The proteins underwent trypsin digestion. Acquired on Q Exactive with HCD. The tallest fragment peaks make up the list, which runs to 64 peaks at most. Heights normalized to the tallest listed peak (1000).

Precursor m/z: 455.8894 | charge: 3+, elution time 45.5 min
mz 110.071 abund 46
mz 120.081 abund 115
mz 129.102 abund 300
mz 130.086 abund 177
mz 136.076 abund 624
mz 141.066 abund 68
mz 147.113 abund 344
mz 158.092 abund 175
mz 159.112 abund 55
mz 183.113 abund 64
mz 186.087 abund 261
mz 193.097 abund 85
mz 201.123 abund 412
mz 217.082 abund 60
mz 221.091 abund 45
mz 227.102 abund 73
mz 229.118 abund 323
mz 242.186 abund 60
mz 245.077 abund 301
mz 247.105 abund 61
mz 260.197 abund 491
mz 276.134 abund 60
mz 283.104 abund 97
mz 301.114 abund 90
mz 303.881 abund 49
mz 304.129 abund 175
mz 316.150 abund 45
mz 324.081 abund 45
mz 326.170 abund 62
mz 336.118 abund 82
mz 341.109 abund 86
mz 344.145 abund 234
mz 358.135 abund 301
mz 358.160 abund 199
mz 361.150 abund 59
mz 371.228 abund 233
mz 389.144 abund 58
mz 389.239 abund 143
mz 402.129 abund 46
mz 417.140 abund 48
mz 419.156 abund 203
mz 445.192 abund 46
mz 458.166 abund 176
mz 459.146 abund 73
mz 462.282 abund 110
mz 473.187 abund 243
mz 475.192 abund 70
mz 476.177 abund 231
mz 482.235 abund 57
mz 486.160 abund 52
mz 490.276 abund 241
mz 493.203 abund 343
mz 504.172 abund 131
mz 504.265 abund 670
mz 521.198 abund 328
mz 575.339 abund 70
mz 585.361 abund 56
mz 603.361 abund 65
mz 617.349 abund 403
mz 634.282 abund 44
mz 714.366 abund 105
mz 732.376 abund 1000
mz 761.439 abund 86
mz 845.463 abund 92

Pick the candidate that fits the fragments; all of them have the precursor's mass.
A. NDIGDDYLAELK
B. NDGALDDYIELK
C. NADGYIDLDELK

Choice C, NADGYIDLDELK. b and y ion matches: 3 for A, 4 for B and 12 for C.

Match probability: 0.99
Labelled peaks: [(129.102, "y1-H2O"), (130.086, "y1-NH3"), (136.076, "immonium Y"), (147.113, "y1"), (158.092, "a2"), (186.087, "b2"), (193.097, "GY-CO internal"), (201.123, "ID-CO internal"), (217.082, "DE-CO internal"), (221.091, "GY internal"), (229.118, "ID internal"), (242.186, "y2-H2O"), (245.077, "DE internal"), (260.197, "y2"), (283.104, "b3-H2O"), (301.114, "b3"), (336.118, "DGY internal"), (341.109, "b4-NH3"), (344.145, "DLD internal"), (358.135, "b4"), (358.160, "LDE internal"), (371.228, "y3-H2O"), (389.239, "y3"), (473.187, "DLDE internal"), (493.203, "a5"), (504.172, "b5-NH3"), (504.265, "y4"), (521.198, "b5"), (617.349, "y5"), (634.282, "b6"), (714.366, "y6-H2O"), (732.376, "y6"), (845.463, "y7")]